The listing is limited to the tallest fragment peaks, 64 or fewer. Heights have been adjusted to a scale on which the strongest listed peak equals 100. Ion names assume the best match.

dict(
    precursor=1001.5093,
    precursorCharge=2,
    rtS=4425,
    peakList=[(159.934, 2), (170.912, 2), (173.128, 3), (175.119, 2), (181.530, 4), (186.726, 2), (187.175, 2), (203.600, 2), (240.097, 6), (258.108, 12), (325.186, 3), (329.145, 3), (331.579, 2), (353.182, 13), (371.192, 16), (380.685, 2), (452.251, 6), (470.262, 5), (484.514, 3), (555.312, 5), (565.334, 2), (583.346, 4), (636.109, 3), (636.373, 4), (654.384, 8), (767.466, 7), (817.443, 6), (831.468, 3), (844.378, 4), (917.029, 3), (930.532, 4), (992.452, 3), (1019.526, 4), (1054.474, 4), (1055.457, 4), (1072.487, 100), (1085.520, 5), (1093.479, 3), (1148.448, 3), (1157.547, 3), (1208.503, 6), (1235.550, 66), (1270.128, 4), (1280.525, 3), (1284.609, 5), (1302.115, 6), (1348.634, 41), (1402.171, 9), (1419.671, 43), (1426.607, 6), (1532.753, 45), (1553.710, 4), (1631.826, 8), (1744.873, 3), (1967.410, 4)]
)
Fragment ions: 175.12 = y1; 1072.49 = y8; 1235.55 = y9; 1348.63 = y10; 1419.67 = y11; 1532.75 = y12; 1631.83 = y13; 258.11 = b2; 371.19 = b3; 470.26 = b4; 583.35 = b5; 654.38 = b6; 767.47 = b7; 930.53 = b8; 1054.47 = y8-H2O; 1055.46 = y8-NH3; 240.10 = b2-H2O; 353.18 = b3-H2O; 452.25 = b4-H2O; 565.33 = b5-H2O; 636.37 = b6-H2O
Leading candidate: EQLVLALYPQTTC[+57.0215]FYR
Est. probability: 0.99
Bond coverage: 8 of 15; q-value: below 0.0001; Protein: SAGA-associated factor 29 (SGF29, Q96ES7); Neutral mass: 2001.004 Da
Likely co-fragmented peptide: RQDLEDSLQAQQYFADANEAESWMR, charge 3, m/z 1001.12; its peaks: 844.38 = b7; 1085.52 = b9; 1093.48 = y9; 1208.50 = y10; 1284.61 = b11; 1426.61 = y12

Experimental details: Taxonomy: Homo sapiens. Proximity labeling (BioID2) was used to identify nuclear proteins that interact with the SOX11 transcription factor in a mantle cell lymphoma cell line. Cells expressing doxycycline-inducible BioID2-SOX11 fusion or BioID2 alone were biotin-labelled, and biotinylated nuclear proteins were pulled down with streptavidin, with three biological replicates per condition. Sample details: strain: JVM2; material: nuclear protein extract; genotype: BioID2 only (control); treatment: doxycycline 0.1 ug/mL and biotin 50 uM; time: 24 h; extract: streptavidin pull-down of biotinylated proteins. Enzyme used for proteolysis: trypsin. Instrument: Orbitrap Fusion Lumos (fragmentation by HCD).